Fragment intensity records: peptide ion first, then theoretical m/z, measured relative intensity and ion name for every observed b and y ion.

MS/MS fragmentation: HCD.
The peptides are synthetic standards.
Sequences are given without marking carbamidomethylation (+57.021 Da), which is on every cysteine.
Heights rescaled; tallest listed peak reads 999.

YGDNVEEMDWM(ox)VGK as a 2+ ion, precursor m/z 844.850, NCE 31
147.11	150	y1
204.13	490	y2
221.09	190	b2
303.20	420	y3
336.12	320	b3
450.16	330	b4
450.24	310	y4
549.23	310	b5
636.32	380	y5
751.34	280	y6
882.38	380	y7
1011.43	519	y8
1140.47	999	y9
1239.54	190	y10
1353.58	60	y11

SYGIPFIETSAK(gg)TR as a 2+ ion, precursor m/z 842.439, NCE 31
175.12	30	y1
251.10	180	b2
276.17	20	y2
308.12	609	b3
421.21	50	b4
510.28	20	y8++
518.30	20	y3
589.34	40	y4
632.34	350	y10++
665.33	10	b6
676.37	70	y5
688.88	10	y11++
777.42	150	y6
778.41	30	b7
906.46	250	y7
907.46	50	b8
1008.50	10	b9
1019.55	190	y8
1166.62	70	y9
1263.67	999	y10
1433.77	10	y12

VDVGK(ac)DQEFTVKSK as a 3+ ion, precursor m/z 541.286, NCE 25
215.10	230	b2
234.14	30	y2
314.17	30	b3
355.22	20	y6++
362.24	40	y3
461.31	20	y4
483.77	10	y8++
541.28	889	y9++
562.36	50	y5
626.33	60	y10++
654.84	669	y11++
704.38	999	y12++
709.42	50	y6
761.89	799	y13++
838.47	30	y7
913.43	10	b8
966.53	20	y8
1081.55	30	y9

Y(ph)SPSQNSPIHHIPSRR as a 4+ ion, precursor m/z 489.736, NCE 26
175.12	10	y1
331.07	70	b2
371.55	10	y9+++
383.23	40	y6++
400.56	10	y10+++
438.58	30	y11+++
451.76	50	y7++
510.27	100	y13+++
515.30	40	y4
542.63	999	y14+++
556.83	100	y9++
571.64	70	y15+++
600.34	60	y10++
657.36	130	y11++
721.39	100	y12++
764.91	150	y13++

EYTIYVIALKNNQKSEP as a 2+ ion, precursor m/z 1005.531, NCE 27
116.07	50	y1
394.16	260	b3
507.24	140	b4
670.31	140	b5
769.38	250	b6
816.38	180	y7
883.48	200	b15++
944.48	230	y8
948.00	999	b16++
1057.56	100	y9
1128.60	250	y10
1241.68	250	y11
1340.75	90	y12
1503.82	120	y13

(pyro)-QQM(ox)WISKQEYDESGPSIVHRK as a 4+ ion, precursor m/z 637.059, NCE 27
147.11	70	y1
240.10	200	b2
270.17	20	y4++
303.21	50	y2
387.13	999	b3
418.76	150	y7++
440.27	120	y3
447.27	180	y8++
451.22	50	b7++
463.24	70	y12+++
490.79	350	y9++
539.34	150	y4
548.94	20	y14+++
555.31	350	y10++
573.21	440	b4
579.77	80	b9++
591.64	250	y15+++
612.82	739	y11++
620.65	979	y16+++
658.34	629	y17+++
686.30	180	b5
694.35	769	y12++
720.37	519	y18+++
739.46	30	y6
758.87	380	y13++
769.38	110	y19+++
773.33	60	b6
822.90	270	y14++
836.51	70	y7
886.95	30	y15++
893.53	60	y8
930.47	100	y16++
980.56	40	y9
1029.48	80	b8
1158.52	110	b9